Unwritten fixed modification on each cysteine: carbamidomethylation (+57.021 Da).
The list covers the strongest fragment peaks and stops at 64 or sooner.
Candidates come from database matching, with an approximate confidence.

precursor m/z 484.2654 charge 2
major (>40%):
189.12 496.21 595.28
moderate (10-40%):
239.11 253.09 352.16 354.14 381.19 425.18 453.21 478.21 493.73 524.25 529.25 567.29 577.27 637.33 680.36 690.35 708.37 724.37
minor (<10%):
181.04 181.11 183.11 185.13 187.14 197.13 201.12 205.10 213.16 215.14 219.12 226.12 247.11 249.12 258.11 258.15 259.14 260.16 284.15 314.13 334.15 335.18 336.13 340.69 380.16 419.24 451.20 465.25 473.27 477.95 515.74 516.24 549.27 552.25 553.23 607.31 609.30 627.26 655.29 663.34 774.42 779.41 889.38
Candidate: AATHDVLAGL (0.99)
Mods: none
Theoretical neutral mass: 966.5134 Da
Intensity explained: 67%
Bonds covered: 5 of 9
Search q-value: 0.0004
Residues whose order the peaks leave open: A1-H4, G9-L10
Peak labels:
mz,ion
189.12,y2
260.16,y3
381.19,b4
496.21,b5
595.28,b6
708.37,b7
779.41,b8
226.12,b3-H2O
478.21,b5-H2O
577.27,b6-H2O
567.29,a6
185.13,internal LA
213.16,internal VL
239.11,internal TH
253.09,internal HD
336.13,internal THD-H2O
352.16,internal HDV
354.14,internal THD
425.18,internal ATHD
453.21,internal THDV
465.25,internal HDVL

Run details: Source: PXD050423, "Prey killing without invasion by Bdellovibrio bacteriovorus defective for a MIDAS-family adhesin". Experimental condition: organism: Escherichia coli prey with Bdellovibrio bacteriovorus predator; strain: B. bacteriovorus HD100 Δbd0875 on E. coli S17-1; material: empty bdelloplasts enriched by Percoll gradient; genotype: predator deletion of bd0875 (MIDAS adhesin). Protease used: trypsin. Instrument: Q Exactive (fragmentation by HCD).